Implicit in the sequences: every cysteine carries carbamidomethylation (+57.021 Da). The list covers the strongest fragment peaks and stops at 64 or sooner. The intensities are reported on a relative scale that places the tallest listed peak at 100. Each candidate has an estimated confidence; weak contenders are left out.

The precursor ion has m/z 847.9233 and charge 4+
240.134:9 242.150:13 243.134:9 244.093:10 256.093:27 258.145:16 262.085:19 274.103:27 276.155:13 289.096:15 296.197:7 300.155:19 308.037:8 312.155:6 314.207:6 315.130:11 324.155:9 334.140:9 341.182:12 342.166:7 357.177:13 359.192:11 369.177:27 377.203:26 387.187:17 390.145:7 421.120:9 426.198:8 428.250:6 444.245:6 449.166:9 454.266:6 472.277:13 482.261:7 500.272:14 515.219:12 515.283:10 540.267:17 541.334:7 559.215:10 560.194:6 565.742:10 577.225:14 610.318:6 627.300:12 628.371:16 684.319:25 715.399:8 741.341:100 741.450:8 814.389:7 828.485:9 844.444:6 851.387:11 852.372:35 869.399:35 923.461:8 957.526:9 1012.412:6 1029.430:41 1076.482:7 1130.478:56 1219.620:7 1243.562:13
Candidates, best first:
1. GESLLQDAFDIESLSKLDAIITCQGGSYTEK - 0.90
PTMs: only the fixed ones | Elemental formula: C146H234N36O54S | Monoisotopic mass: 3387.6392 Da | Cleavages seen: 15 of 30 | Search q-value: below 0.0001 | From protein: Aspartate-semialdehyde dehydrogenase (asd, B6EIH6) | Taxon: Aliivibrio salmonicida | Residues the ladder does not order: G1-S3, Q6-A8, F9-D10, I11-I20, E30-K31
Identified fragments:
| m/z | ion |
|---|---|
| 276.155 | y2 |
| 377.203 | y3 |
| 540.267 | y4 |
| 627.300 | y5 |
| 684.319 | y6 |
| 741.341 | y7 |
| 869.399 | y8 |
| 1029.430 | y9 |
| 515.219 | y9++ |
| 1130.478 | y10 |
| 565.742 | y10++ |
| 1243.562 | y11 |
| 274.103 | b3 |
| 387.187 | b4 |
| 500.272 | b5 |
| 814.389 | b8 |
| 1076.482 | b10 |
| 258.145 | y2-H2O |
| 359.192 | y3-H2O |
| 851.387 | y8-H2O |
| 852.372 | y8-NH3 |
| 426.198 | y8-H2O++ |
| 1012.412 | y9-NH3 |
| 256.093 | b3-H2O |
| 369.177 | b4-H2O |
| 482.261 | b5-H2O |
| 610.318 | b6-H2O |
| 472.277 | a5 |
| 242.150 | internal LQ |
| 243.134 | internal IE |
| 244.093 | internal QD |
| 262.085 | internal TC |
| 289.096 | internal CQ |
| 296.197 | internal SLL-H2O |
| 300.155 | internal LDA |
| 314.207 | internal SLL |
| 315.130 | internal QDA |
| 334.140 | internal DAF |
| 357.177 | internal LQD |
| 390.145 | internal TCQ |
| 428.250 | internal KLDA |
| 444.245 | internal SKLD |
| 449.166 | internal DAFD |

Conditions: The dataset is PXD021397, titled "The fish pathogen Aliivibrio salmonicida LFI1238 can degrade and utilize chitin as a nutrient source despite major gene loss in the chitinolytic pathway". Taxon: Aliivibrio salmonicida LFI1238. Recorded for this sample: strain: LFI1238; medium: minimal medium with 1% beta-chitin as sole carbon source; time: mid-exponential phase. Cleaved with trypsin. Fragmentation was carried out by HCD, with Q Exactive as the instrument.